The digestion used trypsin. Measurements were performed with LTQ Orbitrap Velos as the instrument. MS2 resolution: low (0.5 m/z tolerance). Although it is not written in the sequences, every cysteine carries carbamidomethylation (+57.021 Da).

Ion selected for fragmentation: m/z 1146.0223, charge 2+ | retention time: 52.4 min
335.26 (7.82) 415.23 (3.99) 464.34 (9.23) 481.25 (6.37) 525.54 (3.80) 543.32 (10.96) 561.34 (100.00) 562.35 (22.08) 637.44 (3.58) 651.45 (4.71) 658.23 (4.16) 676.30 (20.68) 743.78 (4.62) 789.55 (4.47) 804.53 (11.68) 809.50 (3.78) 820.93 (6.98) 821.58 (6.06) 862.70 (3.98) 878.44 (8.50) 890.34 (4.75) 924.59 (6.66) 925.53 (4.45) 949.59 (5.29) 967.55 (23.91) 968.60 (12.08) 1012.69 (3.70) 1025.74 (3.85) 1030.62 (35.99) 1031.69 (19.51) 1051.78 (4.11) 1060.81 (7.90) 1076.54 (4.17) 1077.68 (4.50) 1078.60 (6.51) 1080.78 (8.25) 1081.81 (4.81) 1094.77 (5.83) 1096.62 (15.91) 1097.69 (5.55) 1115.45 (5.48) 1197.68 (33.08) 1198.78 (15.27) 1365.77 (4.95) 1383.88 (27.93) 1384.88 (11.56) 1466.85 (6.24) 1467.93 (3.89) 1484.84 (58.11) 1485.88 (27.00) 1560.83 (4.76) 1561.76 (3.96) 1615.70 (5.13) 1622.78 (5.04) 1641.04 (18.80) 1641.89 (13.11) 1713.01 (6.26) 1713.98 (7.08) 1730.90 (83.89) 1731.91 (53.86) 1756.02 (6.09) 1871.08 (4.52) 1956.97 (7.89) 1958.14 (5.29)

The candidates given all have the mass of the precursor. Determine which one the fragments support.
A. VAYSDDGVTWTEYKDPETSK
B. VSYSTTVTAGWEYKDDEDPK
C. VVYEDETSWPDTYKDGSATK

Answer: A

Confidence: 0.99
Fragment annotation:
335.26 → y3
464.34 → y4
543.32 → y5-H2O
561.34 → y5
562.35 → y5 iso1
651.45 → b6
676.30 → y6
789.55 → b8-H2O
804.53 → y7
820.93 → y14++
878.44 → y15++
949.59 → y8-H2O
967.55 → y8
968.60 → y8 iso1
1076.54 → b10-H2O
1078.60 → y9-H2O
1094.77 → b10
1096.62 → y9
1097.69 → y9 iso1
1197.68 → y10
1198.78 → y10 iso1
1365.77 → y11-H2O
1383.88 → y11
1384.88 → y11 iso1
1466.85 → y12-H2O
1467.93 → y12-H2O iso1
1484.84 → y12
1485.88 → y12 iso1
1615.70 → b14
1641.04 → y14
1641.89 → y14 iso1
1730.90 → b15
1731.91 → b15 iso1
1756.02 → y15
1871.08 → y16
1956.97 → b17
1958.14 → b17 iso1